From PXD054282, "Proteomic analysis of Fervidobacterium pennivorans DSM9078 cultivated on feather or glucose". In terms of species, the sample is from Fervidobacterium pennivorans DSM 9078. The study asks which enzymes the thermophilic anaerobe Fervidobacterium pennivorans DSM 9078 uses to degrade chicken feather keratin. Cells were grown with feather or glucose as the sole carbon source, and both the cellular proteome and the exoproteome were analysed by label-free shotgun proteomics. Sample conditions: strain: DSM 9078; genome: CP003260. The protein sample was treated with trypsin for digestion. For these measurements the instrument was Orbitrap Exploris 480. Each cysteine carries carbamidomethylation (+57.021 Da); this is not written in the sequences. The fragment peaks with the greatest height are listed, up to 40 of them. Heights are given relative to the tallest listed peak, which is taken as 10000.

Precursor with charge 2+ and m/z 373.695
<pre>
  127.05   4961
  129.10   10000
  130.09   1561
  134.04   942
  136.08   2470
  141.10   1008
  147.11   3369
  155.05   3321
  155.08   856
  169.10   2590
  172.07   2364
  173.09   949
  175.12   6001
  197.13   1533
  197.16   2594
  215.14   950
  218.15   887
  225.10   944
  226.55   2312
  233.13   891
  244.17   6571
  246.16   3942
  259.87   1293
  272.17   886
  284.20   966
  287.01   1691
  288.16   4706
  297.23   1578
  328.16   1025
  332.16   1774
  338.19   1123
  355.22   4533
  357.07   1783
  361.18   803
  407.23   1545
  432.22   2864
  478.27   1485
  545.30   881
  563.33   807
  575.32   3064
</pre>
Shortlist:
* GNPAYPK 0.99
Modified residues: none
Cleavages seen: 5 of 6
Protein: UPF0173 metal-dependent hydrolase Ferpe_0911 (Ferpe_0911, H9UBX9)
Position in protein: 30-36
Taxon: Fervidobacterium pennivorans
Peptide ends: one end was not made by the enzyme
Order taken from the database: G1-N2
Fragment ions: 129.10 is y1-H2O; 130.09 is y1-NH3; 136.08 is Imm-Y; 147.11 is y1; 155.05 is b2-NH3; 172.07 is b2; 244.17 is y2; 288.16 is y5(2+); 332.16 is int PAY; 407.23 is y3; 478.27 is y4; 575.32 is y5